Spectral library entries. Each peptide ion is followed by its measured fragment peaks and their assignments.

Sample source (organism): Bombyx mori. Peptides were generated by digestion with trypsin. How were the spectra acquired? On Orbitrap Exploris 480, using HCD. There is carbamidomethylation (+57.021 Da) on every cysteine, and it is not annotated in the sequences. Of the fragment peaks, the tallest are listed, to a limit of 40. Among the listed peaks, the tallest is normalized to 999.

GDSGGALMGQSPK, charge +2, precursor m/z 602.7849
127.050 267; 129.103 579 = y(1)-18; 130.086 114 = y(1)-17
136.076 136; 145.061 260 = a(2); 147.113 270 = y(1)
158.093 94 = internal GQ-28; 173.056 321 = b(2); 175.119 619
186.088 100 = internal GQ; 202.083 277 = internal SGG; 226.156 119 = y(2)-18
242.078 124 = b(3)-18; 244.166 738 = y(2); 245.127 115
255.110 105 = internal GQS-18; 260.088 106 = b(3); 262.152 157
271.107 93; 272.174 209; 273.120 317 = internal GQS
299.100 119 = b(4)-18; 331.198 417 = y(3); 343.236 125
356.120 106 = b(5)-18; 386.208 91; 427.158 194 = b(6)-18
445.168 144 = b(6); 516.279 772 = y(5); 558.346 122
559.272 109; 585.325 215; 586.311 106
647.320 999 = y(6); 760.404 765 = y(7); 831.442 267 = y(8)
888.464 395 = y(9); 945.486 376 = y(10); 976.425 144
1032.521 127 = y(11)
Confidence: 0.99